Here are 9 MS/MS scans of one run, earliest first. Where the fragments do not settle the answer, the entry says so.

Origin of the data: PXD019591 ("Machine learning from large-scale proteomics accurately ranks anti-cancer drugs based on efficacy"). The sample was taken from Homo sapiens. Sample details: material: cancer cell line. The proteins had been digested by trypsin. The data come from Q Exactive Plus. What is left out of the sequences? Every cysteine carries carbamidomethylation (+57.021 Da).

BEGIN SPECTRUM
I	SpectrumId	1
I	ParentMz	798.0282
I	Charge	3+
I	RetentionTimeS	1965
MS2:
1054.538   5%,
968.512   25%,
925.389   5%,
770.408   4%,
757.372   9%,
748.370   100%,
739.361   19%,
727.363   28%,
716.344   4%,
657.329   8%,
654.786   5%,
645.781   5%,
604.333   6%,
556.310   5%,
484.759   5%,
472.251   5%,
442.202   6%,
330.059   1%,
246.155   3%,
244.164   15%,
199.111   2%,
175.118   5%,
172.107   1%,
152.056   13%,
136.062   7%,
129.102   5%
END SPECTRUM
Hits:
1. SSPVNN(+0.98)HHSPGQT(+79.97)PTLGQPEAR (40%)
2. SSPVN(+0.98)NHHSPGQT(+79.97)PTLGQPEAR (35%)
Explained peaks, assuming the first:
175.118	y(1)
246.155	y(2)
472.251	y(4)
484.759	y(9)^2
657.329	y(6)
770.408	y(7)
968.512	y(9)

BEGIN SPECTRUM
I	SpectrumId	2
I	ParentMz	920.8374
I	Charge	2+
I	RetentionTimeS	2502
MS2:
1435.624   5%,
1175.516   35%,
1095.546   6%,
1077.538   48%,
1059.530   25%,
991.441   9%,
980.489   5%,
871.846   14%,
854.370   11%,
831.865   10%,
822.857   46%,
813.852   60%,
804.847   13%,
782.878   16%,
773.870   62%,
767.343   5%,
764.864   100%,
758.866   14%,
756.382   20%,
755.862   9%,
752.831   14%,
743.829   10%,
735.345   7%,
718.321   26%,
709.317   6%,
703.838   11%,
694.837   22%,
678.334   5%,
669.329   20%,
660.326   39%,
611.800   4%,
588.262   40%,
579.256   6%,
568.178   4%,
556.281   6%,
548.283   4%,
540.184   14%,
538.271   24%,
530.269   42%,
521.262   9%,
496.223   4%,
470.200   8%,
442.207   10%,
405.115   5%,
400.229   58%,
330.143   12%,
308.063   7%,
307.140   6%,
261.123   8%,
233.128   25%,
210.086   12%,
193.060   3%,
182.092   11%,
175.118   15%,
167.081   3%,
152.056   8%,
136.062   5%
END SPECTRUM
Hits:
1. S(+79.97)AS(+79.97)PYPSHSLSS(+79.97)PQR (90%)
2. S(+79.97)AS(+79.97)PYPSHSLS(+79.97)SPQR (5%)
Elemental formula: C68H108N21O33P3 | Mass error: -1.6 ppm | Cleavages seen: 7 of 14
Explained peaks, assuming the first:
175.118	y(1)
308.063	b(3)-98
400.229	y(3)
405.115	b(4)-98
496.223	y(8)^2
556.281	y(5)-98
568.178	b(5)-98
579.256	y(10)-18^2
588.262	y(10)^2
669.329	y(12)-98^2
709.317	y(12)-18^2
718.321	y(12)^2
752.831	y(13)-98^2
767.343	y(6)
854.370	y(7)
871.846	precursor-98^2
980.489	y(9)-98
991.441	y(8)
1077.538	y(10)-98
1175.516	y(10)
1435.624	y(12)

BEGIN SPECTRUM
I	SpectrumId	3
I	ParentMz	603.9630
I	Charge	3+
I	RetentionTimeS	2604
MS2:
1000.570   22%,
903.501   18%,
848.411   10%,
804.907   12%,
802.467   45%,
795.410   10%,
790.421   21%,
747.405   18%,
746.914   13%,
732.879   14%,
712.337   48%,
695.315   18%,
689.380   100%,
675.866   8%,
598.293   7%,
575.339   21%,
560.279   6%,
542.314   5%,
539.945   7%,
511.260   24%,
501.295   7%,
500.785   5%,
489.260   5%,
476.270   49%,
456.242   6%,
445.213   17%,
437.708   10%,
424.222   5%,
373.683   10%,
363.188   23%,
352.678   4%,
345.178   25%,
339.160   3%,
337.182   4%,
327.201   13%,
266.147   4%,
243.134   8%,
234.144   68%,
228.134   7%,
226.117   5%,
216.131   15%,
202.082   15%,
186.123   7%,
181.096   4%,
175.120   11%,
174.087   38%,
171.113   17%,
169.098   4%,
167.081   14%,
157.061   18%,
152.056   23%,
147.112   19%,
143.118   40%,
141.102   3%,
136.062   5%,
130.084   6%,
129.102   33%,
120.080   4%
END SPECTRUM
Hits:
1. NSSRPST(+79.97)PTINVLESK (60%)
2. NSSRPS(+79.97)TPTINVLESK (40%)
Explained peaks, assuming the first:
129.102	y(1)-18
147.112	y(1)
174.087	a(2)
202.082	b(2)
216.131	y(2)-18
228.134	internal IN
234.144	y(2)
243.134	internal LE
327.201	internal INV
345.178	y(3)-18
363.188	y(3)
445.213	b(4)
456.242	internal NVLE
476.270	y(4)
500.785	y(9)^2
542.314	y(10)-98^2
575.339	y(5)
598.293	precursor-17^3
689.380	y(6)
712.337	b(7)-98
802.467	y(7)
804.907	y(14)^2
848.411	y(15)^2
903.501	y(8)
1000.570	y(9)

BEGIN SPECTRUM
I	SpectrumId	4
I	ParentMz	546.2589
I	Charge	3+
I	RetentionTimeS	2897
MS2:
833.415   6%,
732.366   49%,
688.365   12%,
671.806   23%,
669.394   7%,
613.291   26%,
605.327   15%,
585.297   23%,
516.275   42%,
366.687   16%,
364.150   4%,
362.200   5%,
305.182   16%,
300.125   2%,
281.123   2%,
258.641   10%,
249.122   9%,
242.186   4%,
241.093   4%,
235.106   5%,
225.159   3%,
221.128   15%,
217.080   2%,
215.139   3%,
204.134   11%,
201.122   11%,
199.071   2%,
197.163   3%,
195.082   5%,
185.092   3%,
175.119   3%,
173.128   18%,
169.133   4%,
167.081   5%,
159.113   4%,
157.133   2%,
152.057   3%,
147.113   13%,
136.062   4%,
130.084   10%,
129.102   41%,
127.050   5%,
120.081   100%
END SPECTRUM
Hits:
1. KLTFDTTFS(+79.97)PNTGK (99%)
Elemental formula: C70H110N17O26P | Mass error: +0.2 ppm | Cleavages seen: 6 of 13
Explained peaks:
120.081	F immonium
129.102	y(1)-18
130.084	y(1)-17
147.113	y(1)
199.071	internal DT-18
204.134	y(2)
215.139	internal LT
217.080	internal DT
221.128	internal TF-28
225.159	b(2)-17
242.186	b(2)
249.122	internal TF
258.641	y(5)^2
305.182	y(3)
364.150	internal TFD
366.687	y(7)-98^2
516.275	y(5)
585.297	y(6)-98
605.327	b(5)
688.365	b(6)-18
732.366	y(7)-98
833.415	y(8)-98

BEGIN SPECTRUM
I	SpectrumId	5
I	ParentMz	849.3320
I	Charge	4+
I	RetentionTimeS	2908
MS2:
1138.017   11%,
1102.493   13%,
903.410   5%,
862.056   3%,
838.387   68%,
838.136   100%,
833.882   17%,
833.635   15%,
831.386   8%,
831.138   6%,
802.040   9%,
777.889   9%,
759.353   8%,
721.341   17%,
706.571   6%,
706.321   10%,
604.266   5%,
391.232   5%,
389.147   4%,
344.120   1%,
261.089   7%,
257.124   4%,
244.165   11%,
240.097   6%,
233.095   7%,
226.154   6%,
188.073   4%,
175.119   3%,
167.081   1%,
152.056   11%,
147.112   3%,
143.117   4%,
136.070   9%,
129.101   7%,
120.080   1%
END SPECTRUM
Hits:
1. MEQQYES(+79.97)S(+79.97)S(+79.97)DGTEKLPEREEICHFPK (15%)
2. MEQQY(+79.97)ESS(+79.97)S(+79.97)DGTEKLPEREEICHFPK (10%)
3. MEQQY(+79.97)ES(+79.97)SS(+79.97)DGTEKLPEREEICHFPK (10%)
4. MEQQY(+79.97)ES(+79.97)S(+79.97)SDGTEKLPEREEICHFPK (10%)
Explained peaks, assuming the first:
120.080	F immonium
129.101	y(1)-18
147.112	y(1)
226.154	y(2)-18
233.095	a(2)
244.165	y(2)
261.089	b(2)
389.147	b(3)
391.232	y(3)
721.341	y(11)^2
777.889	y(12)^2

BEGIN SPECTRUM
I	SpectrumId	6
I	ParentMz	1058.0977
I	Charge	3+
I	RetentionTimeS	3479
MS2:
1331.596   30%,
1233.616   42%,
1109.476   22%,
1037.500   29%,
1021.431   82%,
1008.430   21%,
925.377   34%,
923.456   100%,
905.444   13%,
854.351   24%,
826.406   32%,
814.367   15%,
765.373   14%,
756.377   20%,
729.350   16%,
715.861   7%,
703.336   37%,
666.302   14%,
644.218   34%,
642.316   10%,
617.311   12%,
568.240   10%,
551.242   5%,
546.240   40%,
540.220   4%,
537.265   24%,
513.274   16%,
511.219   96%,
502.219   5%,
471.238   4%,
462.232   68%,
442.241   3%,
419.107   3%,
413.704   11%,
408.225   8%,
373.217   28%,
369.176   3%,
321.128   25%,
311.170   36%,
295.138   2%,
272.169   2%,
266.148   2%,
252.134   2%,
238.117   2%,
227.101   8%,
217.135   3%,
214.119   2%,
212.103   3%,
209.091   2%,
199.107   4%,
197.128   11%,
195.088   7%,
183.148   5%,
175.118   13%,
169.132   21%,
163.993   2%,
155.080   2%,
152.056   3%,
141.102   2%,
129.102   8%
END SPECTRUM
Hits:
1. HGGS(+79.97)PQPLATT(+79.97)PLS(+79.97)QEPVNPPSEAS(+79.97)PTR (60%)
2. HGGS(+79.97)PQPLAT(+79.97)TPLS(+79.97)QEPVNPPSEAS(+79.97)PTR (35%)
Explained peaks, assuming the first:
169.132	internal PV-28
175.118	y(1)
195.088	b(2)
197.128	internal PV
199.107	internal PT
209.091	internal EP-18
212.103	internal NP
214.119	internal VN
227.101	internal EP
311.170	internal PVN
321.128	b(4)-98
373.217	y(3)
408.225	internal PVNP
413.704	y(8)-98^2
419.107	b(4)
442.241	y(4)-98
462.232	y(9)-98^2
502.219	y(9)-18^2
511.219	y(9)^2
513.274	y(5)-98
540.220	y(4)
546.240	b(6)-98
568.240	y(10)^2
617.311	y(12)-98^2
642.316	y(6)-98
644.218	b(6)
666.302	y(12)^2
729.350	y(7)-98
756.377	b(8)-98
826.406	y(8)-98
854.351	b(8)
923.456	y(9)-98
1008.430	b(10)-18
1021.431	y(9)
1037.500	y(10)-98
1109.476	b(11)-98
1233.616	y(12)-98
1331.596	y(12)

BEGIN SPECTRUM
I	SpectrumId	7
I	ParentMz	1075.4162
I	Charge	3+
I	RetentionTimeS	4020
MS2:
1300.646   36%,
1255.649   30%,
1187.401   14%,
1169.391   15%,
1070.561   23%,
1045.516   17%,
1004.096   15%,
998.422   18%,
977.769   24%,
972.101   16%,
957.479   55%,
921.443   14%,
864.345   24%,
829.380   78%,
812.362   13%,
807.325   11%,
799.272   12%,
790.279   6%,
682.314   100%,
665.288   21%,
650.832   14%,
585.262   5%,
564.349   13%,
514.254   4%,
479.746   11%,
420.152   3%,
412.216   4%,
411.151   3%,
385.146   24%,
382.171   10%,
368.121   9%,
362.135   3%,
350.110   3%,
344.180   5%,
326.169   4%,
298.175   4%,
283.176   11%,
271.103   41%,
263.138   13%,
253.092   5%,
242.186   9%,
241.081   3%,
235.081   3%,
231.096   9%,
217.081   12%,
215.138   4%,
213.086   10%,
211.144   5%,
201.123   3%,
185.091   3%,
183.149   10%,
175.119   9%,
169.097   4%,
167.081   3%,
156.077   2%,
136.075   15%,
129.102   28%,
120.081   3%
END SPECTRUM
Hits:
1. DTYS(+79.97)DRSGS(+79.97)SS(+79.97)PDSEITELKFPSINHD (20%)
2. DTYS(+79.97)DRSGSS(+79.97)S(+79.97)PDSEITELKFPSINHD (15%)
3. DTYSDRS(+79.97)GS(+79.97)SS(+79.97)PDSEITELKFPSINHD (15%)
4. DTYSDRS(+79.97)GSS(+79.97)S(+79.97)PDSEITELKFPSINHD (15%)
Explained peaks, assuming the first:
120.081	F immonium
136.075	Y immonium
167.081	internal PS-18
185.091	internal PS
201.123	internal SI
213.086	internal PD
215.138	internal IT
217.081	b(2)
231.096	internal TE
242.186	internal LK
253.092	y(2)-18
271.103	y(2)
298.175	internal PSI
326.169	internal EIT-18
344.180	internal EIT
362.135	b(3)-18
368.121	y(3)-17
385.146	y(3)
412.216	internal PSIN
585.262	y(5)
650.832	y(11)^2
665.288	y(6)-17
682.314	y(6)
807.325	b(7)-98
812.362	y(7)-17
829.380	y(7)
864.345	b(8)-98
921.443	y(16)^2
957.479	y(8)
1070.561	y(9)
1300.646	y(11)

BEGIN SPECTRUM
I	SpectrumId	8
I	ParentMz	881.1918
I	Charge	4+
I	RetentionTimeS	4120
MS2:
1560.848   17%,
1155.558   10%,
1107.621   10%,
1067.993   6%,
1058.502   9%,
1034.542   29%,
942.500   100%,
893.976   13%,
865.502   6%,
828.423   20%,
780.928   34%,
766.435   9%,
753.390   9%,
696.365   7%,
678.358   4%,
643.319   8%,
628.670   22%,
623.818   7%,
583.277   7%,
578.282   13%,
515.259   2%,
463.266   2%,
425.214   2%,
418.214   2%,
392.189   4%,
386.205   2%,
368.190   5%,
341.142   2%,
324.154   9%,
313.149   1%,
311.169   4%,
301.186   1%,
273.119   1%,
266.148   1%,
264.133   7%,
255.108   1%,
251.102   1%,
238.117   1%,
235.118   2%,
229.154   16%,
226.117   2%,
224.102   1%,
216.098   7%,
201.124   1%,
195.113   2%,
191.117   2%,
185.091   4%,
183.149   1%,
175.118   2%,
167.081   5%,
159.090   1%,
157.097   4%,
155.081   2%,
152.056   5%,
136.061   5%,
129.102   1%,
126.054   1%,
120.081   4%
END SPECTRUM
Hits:
1. GGTLGGGTLGPPS(+79.97)PPGAPSPPEPGGEIELVFRPHPL (55%)
2. GGTLGGGT(+79.97)LGPPSPPGAPSPPEPGGEIELVFRPHPL (30%)
Explained peaks, assuming the first:
120.081	F immonium
155.081	internal GP
157.097	internal PS-28
167.081	internal PS-18
185.091	internal PS
195.113	internal PP
216.098	b(3)
226.117	internal PGA
229.154	y(2)
235.118	internal PH
273.119	internal GGGT
311.169	b(4)-18
313.149	internal GAPS
324.154	internal PPE
341.142	internal EPGG
368.190	b(5)-18
386.205	b(5)
425.214	b(6)-18
463.266	y(4)
583.277	b(8)-18
628.670	y(17)^3
696.365	b(9)-18
753.390	b(10)-18
766.435	y(6)
780.928	y(14)^2
865.502	y(7)
893.976	y(16)^2
942.500	y(17)^2
1034.542	y(19)^2
1107.621	y(9)
1560.848	y(14)

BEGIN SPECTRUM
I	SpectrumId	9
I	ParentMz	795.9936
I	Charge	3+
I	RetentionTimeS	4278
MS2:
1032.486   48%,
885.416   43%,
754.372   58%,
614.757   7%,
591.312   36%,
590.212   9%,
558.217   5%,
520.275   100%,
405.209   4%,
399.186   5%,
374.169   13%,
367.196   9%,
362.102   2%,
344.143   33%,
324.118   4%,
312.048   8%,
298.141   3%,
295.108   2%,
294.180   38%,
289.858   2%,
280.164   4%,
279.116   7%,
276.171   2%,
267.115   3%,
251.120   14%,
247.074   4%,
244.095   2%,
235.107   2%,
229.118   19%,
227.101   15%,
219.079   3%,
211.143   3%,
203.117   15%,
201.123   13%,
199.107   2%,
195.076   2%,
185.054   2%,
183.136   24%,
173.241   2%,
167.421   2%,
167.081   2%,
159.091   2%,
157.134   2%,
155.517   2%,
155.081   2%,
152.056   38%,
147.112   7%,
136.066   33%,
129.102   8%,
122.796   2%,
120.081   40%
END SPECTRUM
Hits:
1. LDDMDGSQDS(+79.97)PIFMYAPEFK (90%)
2. LDDMDGS(+79.97)QDSPIFMYAPEFK (5%)
Elemental formula: C102H149N22O38PS2 | Mass error: +0.3 ppm | Cleavages seen: 10 of 19
Explained peaks, assuming the first:
120.081	F immonium
129.102	y(1)-18
147.112	y(1)
199.107	internal PE-28
201.123	a(2)
211.143	internal PI
219.079	internal DM-28
227.101	internal PE
229.118	b(2)
235.107	internal YA
247.074	internal DM
251.120	internal FM-28
267.115	internal MY-28
276.171	y(2)-18
279.116	internal FM
294.180	y(2)
295.108	internal MY
298.141	internal APE
344.143	b(3)
362.102	internal DDM
374.169	internal PEF
405.209	y(3)-18
520.275	y(4)
590.212	b(5)
591.312	y(5)
754.372	y(6)
885.416	y(7)
1032.486	y(8)